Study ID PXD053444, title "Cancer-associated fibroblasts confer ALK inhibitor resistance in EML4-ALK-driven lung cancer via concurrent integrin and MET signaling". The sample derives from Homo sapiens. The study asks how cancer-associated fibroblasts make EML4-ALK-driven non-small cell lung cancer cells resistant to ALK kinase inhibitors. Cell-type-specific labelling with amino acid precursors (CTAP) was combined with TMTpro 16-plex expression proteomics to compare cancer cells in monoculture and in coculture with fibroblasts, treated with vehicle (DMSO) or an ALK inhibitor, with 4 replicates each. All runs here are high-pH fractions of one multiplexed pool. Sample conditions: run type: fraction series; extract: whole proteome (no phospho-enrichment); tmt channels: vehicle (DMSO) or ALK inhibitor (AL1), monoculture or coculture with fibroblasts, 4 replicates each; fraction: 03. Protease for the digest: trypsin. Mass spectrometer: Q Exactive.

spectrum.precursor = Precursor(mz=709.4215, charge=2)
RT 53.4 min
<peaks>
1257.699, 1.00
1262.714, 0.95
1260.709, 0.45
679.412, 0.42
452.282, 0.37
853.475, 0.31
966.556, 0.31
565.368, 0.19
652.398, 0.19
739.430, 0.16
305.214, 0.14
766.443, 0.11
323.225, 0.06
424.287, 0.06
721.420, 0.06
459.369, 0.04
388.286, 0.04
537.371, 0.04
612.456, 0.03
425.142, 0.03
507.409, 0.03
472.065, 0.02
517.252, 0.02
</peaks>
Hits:
* [TMTpro]-FISSPMK[TMTpro] | 80%
Annotation: 679.412 y3 | 766.443 y4 | 853.475 y5 | 966.556 y6 | 452.282 b1 | 565.368 b2 | 652.398 b3 | 739.430 b4 | 721.420 b4-H2O | 424.287 a1 | 537.371 a2 | 305.214 intact tag